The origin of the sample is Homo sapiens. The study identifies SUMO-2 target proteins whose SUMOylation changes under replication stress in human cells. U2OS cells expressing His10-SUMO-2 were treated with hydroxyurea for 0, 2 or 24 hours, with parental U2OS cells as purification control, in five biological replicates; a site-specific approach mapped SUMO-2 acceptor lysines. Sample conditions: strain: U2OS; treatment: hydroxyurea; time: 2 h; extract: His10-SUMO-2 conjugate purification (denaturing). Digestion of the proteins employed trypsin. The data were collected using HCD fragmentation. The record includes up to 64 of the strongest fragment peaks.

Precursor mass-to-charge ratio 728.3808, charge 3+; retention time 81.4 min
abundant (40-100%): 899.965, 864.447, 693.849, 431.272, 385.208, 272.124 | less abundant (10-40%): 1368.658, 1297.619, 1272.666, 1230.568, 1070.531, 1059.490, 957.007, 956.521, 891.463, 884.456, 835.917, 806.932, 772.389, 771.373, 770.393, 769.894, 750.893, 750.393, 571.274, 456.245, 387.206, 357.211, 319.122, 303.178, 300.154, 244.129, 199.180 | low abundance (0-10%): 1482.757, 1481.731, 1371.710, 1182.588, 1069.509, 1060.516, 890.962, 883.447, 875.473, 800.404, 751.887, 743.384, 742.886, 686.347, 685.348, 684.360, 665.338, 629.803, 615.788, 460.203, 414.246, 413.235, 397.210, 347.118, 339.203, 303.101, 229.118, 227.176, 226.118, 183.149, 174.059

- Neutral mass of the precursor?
  2182.121 Da, obtained as 3 × (m/z − 1.00728).

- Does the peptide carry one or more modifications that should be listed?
  The answer is yes: carbamylation on the N-terminus and carbamidomethylation on C9.

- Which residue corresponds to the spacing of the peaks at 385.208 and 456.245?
  The separation is 71.037, consistent with alanine (A) at residue mass 71.037.

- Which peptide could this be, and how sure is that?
  [+43.0058]-DLLADLIGC[+57.0215]QRLPEDQRK
Assignment confidence: almost certain, 99%

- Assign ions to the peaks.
  199.180 LL-CO internal, 227.176 LL internal, 229.118 DL internal, 244.129 a2, 272.124 b2, 300.154 LAD internal, 357.211 a3, 385.208 b3, 414.246 y3-NH3, 431.272 y3, 456.245 b4, 571.274 b5, 665.338 y10 2+, 684.360 b6, 693.849 y11 2+, 750.393 y12 2+, 750.893 y12 2+ isotope, 772.389 y6, 806.932 y13 2+, 864.447 y14 2+, 890.962 y15-H2O 2+, 891.463 y15-H2O 2+ isotope, 899.965 y15 2+, 1482.757 y12-NH3

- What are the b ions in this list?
  b2, b3, b4, b5 and b6.

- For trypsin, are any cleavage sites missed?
  2 missed: after R11 and R17.

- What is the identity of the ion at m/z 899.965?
  m/z 899.965: y15 2+, the last 15 residues (ADLIGCQRLPEDQRK), charge 2+.